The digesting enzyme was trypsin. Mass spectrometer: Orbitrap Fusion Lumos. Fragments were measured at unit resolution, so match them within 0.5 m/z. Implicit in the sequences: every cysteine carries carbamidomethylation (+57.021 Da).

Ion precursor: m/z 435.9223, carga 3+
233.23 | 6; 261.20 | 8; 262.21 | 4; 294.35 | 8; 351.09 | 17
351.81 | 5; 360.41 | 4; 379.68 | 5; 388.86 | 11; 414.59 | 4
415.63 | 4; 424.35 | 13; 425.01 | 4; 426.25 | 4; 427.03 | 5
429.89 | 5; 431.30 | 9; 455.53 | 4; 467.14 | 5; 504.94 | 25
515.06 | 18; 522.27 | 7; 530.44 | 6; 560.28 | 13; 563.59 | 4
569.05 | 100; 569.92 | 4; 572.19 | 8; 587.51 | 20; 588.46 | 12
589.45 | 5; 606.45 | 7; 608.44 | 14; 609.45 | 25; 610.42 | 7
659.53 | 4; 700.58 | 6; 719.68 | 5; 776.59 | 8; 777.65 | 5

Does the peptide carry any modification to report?
No, there is none to report.

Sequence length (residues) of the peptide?
12 residues.

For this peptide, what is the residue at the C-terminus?
Lysine [K].

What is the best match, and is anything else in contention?
KYNLSLGVGLNK 0.99

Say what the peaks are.
587.51: y6, 351.09: y7++, 388.86: b7++, 431.30: y4, 294.35: y6++, 261.20: y2, 776.59: b7, 606.45: b5, 700.58: y7, 530.44: y5, 360.41: b6++

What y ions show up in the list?
y2, y4, y5, y6 and y7.

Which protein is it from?
alanine--glyoxylate transaminase (SELMODRAFT_228964, D8SK20), residues 329 to 340 (not unique: other genes encoding it, 1).

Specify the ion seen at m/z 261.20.
That's y2 at m/z 261.20, in other words the last 2 residues (NK), charge 1+.